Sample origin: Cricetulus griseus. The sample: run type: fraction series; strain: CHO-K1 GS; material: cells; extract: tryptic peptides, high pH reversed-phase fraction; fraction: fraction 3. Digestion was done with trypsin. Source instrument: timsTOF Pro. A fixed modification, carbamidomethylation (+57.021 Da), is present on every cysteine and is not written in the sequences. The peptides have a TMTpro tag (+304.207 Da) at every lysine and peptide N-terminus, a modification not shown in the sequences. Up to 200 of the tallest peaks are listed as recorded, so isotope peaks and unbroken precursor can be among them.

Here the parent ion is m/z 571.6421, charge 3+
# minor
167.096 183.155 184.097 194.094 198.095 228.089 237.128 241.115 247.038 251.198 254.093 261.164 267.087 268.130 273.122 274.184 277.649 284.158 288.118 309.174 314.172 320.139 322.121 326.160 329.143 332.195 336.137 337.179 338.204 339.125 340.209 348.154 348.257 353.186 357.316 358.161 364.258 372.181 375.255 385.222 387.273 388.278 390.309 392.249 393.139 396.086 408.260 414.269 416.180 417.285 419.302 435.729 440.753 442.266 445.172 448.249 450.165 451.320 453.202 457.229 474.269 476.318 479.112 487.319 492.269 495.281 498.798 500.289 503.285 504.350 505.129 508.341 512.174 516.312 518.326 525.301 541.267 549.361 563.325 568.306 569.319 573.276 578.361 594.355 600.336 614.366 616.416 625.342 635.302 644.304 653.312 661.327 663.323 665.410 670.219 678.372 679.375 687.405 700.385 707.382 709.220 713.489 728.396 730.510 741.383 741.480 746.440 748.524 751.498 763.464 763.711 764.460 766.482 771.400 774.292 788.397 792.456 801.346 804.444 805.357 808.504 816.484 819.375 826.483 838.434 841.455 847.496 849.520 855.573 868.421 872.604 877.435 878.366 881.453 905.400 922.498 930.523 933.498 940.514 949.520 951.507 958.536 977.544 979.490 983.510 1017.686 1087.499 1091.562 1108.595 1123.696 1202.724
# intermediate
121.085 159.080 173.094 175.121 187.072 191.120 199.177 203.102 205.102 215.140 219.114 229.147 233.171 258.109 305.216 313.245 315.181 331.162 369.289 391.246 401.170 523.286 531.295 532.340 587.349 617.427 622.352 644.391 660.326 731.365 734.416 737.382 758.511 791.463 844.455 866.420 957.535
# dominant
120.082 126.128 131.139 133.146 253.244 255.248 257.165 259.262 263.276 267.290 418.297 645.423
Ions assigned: y1 (175.12) | y2 (274.18) | y3 (387.27) | y4 (516.31) | y5 (587.35) | y6 (734.42) | y7 (847.50) | y9 (1091.56) | b2 (523.29) | b3 (622.35) | b4 (737.38) | b5 (866.42) | a3 (594.36) | internal AEI (314.17) | internal LFA (332.20) | internal FAE (348.15) | internal DEL (358.16) | internal VDEL (457.23) | immonium F (120.08) | intact tag (305.22) | reporter ion (126.13) | reporter ion (131.14) | reporter ion (133.15) | immonium F iso1 (121.09) | y3 iso1 (388.28)
Proposed sequence: SMVDELFAEIVR, high, 99%
Modified residues: only the fixed ones; Calculated monoisotopic mass: 1711.9139 Da; Cleavages seen: 10 of 11; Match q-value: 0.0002; Protein match: Ras-related protein Rap-2 (Rap2c, A0A061HUG1); Position in protein: 151-162; Protein's organism: Cricetulus griseus; Neutral mass: 1711.904 Da; Order not fixed by the main ion series: S1-M2
Likely co-fragmented peptide: LNIIIIAEGAIDR, charge 3, m/z 572.35; its peaks: y4 (474.27) | b2 (532.34) | b3 (645.42) | y6 (660.33) | y7 (731.37) | b4 (758.51) | y8 (844.46) | y9 (957.54)